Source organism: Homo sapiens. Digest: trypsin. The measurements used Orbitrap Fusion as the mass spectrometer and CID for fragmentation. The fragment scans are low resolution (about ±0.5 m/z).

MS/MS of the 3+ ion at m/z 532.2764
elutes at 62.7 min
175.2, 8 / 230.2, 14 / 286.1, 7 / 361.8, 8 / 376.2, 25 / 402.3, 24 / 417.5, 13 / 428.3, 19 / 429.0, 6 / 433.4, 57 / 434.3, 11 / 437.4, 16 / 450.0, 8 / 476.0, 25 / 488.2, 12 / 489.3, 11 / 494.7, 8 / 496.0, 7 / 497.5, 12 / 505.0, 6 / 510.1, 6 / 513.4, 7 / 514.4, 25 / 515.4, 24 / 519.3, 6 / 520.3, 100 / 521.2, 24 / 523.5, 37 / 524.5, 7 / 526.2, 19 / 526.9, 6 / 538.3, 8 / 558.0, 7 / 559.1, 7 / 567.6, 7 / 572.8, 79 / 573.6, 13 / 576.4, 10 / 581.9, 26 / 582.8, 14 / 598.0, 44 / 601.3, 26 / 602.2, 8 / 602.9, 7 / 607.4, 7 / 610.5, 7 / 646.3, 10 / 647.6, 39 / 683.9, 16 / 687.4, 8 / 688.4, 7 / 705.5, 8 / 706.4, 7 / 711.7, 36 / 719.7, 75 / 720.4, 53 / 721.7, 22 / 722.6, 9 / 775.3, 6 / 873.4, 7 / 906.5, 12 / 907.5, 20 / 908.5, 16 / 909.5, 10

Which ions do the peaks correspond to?
y1 +K[TMT6plex] 376.2
y2 +G 433.4
y3 +S 520.3
y4 +S 607.4
y5^2+ +D 361.8
y8^2+ +ESV 519.3
b4 687.4
b6 +SV 873.4
b6^2+ 437.4
b7^2+ +D 494.7
b8^2+ +S 538.3
b9^2+ +S 581.9
b10^2+ +G 610.5
y5-NH3 705.5
b6-H2O^2+ 428.3
b9-H2O^2+ 572.8
b10-H2O^2+ 601.3
y2 M+1 434.3
y3 M+1 521.2

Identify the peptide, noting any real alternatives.
  [TMT6plex]-C[Carbamidomethyl]PAESVDSSGK[TMT6plex]: high, 99%

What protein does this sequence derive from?
Ankycorbin (RAI14, Q9P0K7), residues 110 to 120.

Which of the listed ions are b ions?
b4, b6, b7, b8, b9 and b10.